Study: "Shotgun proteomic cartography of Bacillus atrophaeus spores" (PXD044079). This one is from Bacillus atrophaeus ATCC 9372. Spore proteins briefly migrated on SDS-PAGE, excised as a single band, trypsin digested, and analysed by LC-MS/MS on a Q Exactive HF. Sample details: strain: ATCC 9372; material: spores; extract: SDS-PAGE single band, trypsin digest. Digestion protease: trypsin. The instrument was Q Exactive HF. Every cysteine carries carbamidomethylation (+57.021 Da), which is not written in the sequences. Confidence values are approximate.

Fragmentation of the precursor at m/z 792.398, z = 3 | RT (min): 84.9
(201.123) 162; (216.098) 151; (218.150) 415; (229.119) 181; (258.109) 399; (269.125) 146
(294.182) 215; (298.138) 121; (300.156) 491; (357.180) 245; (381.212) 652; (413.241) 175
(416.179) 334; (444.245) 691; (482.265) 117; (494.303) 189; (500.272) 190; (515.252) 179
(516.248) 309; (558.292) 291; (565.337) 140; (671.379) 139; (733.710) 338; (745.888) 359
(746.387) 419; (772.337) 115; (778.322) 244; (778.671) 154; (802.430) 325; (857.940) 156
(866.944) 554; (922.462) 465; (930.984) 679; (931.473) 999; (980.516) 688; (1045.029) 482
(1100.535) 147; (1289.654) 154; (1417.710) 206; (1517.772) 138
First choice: ASQEVQEISDRYGLQINPEAK (secure)
Formula: C101H163N29O37 | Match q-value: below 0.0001 | Protein's organism: Bacillus atrophaeus | Residues the ladder does not order: A1-Q3, S9-Q15, P18-E19, A20-K21
Assigned peaks: 218.150: y2 | 444.245: y4 | 558.292: y5 | 671.379: y6 | 745.888: y13++ | 802.430: y14++ | 866.944: y15++ | 930.984: y16++ | 980.516: y17++ | 1045.029: y18++ | 416.179: b4 | 515.252: b5 | 772.337: b7 | 201.123: y2-NH3 | 857.940: y15-H2O++ | 922.462: y16-NH3++ | 1100.535: y19-NH3++ | 269.125: b3-H2O | 216.098: internal SQ | 229.119: internal EV | 258.109: internal QE | 357.180: internal QEV | 746.387: y13++ 13C